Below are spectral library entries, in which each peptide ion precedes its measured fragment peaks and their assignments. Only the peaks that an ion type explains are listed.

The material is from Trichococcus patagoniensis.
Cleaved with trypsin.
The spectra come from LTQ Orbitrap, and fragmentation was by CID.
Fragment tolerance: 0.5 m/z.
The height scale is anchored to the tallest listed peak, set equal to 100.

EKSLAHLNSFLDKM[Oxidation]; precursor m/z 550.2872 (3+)
239.87 30 b2-H2O
492.16 47 y8^2
522.01 77 y4
544.11 28 p-H2O^3
560.73 26 y9^2
596.25 48 y10^2
669.15 65 y5
678.46 22 b12^2
696.21 100 y12^2
756.05 29 y6
870.32 38 y7
983.45 22 y8
Conf.: high, 99%

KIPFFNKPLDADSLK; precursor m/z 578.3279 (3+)
498.14 14 y13^3
533.32 7 y5
698.00 3 y12^2
746.36 100 y13^2
747.64 3 b6
803.00 24 y14^2
875.54 2 b7
Conf.: high, 99%

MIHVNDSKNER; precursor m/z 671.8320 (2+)
364.19 28 b3-H2O
382.02 20 b3
549.84 100 y9^2
577.09 12 b5-H2O
606.36 8 y10^2
633.38 18 y5
663.03 58 p-H2O^2
710.18 8 b6
748.36 10 y6
862.42 99 y7
961.32 39 y8
962.25 9 y8 M+1
1168.33 11 b10
Conf.: high, 99%

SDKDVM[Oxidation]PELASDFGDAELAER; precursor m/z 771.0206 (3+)
459.84 20 b8^2
595.26 28 b11^2
641.10 11 y12^2
652.73 33 b12^2
688.31 16 y6 or y13-H2O^2
692.01 68 b6
692.98 19 b6 M+1
703.78 10 y19^3
717.32 20 b13-H2O^2
726.22 55 b13^2
754.45 31 b14^2
802.99 22 y7 or b15-H2O^2
810.51 100 y15^2
812.33 19 b15^2
838.87 20 b16-H2O^2
848.10 25 b16^2
860.41 79 y8
883.82 27 y16^2
912.54 27 b17^2
918.11 23 b8
969.06 37 b18^2
1004.49 47 b19^2
1007.11 10 y9
1068.69 21 b20^2
1102.33 19 b10
1209.47 12 y11
1280.39 23 y12
1304.23 39 b12
Conf.: high, 99%

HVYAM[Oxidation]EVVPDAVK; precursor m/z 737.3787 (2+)
236.83 11 b2
382.18 19 b3-H2O
400.19 6 b3
529.23 29 y5
628.08 12 y6
846.34 19 b7
847.18 9 b7 M+1
945.61 18 b8
1003.67 8 y9
1004.60 4 y9 M+1
1074.40 15 y10
1157.55 9 b10
1228.45 5 b11
1237.47 100 y11
1238.51 8 y11 M+1
Conf.: high, 99%